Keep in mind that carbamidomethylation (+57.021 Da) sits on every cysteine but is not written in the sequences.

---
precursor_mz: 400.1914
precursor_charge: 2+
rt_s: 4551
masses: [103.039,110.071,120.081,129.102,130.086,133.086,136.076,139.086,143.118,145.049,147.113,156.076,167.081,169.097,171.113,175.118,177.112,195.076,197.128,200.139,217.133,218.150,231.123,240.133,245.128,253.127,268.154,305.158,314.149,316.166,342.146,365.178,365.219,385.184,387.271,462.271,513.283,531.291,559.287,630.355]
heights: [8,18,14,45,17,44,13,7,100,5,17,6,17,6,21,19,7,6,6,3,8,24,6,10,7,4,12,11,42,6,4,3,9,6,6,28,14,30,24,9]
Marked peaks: {"y1": 147.113, "y2": 218.150, "y3": 365.219, "y4": 462.271, "b2": 171.113, "y1-H2O": 129.102, "y1-NH3": 130.086, "y2-H2O": 200.139, "y5-H3PO4": 531.291, "y6-H3PO4": 630.355, "b3-H3PO4": 240.133, "a2": 143.118, "internal PF-CO": 217.133, "internal PF": 245.128, "internal PFA": 316.166, "immonium F": 120.081}
Possible peptides:
1. AVS[Phospho]PFAK	secure, 99%
Molecular formula: C34H55N8O12P | Theoretical neutral mass: 798.3677 Da | Error: +0.7 ppm | Matched intensity: 54% | Backbone bonds with an ion: 5 of 6 | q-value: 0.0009 | Source protein: Phosphatidylinositide phosphatase SAC2 (INPP5F, Q9Y2H2) | Residues: 1067-1073 | Residues the ladder does not order: A1-V2

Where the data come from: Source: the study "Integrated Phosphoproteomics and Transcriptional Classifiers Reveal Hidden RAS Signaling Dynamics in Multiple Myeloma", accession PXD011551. Sampled organism(s): Homo sapiens. Experimental condition: health: multiple myeloma; strain: AMO-1; extract: phosphopeptide enrichment (Fe3+-IMAC). Proteolysis: trypsin. Fragment spectra were generated by HCD and measured on Q Exactive Plus.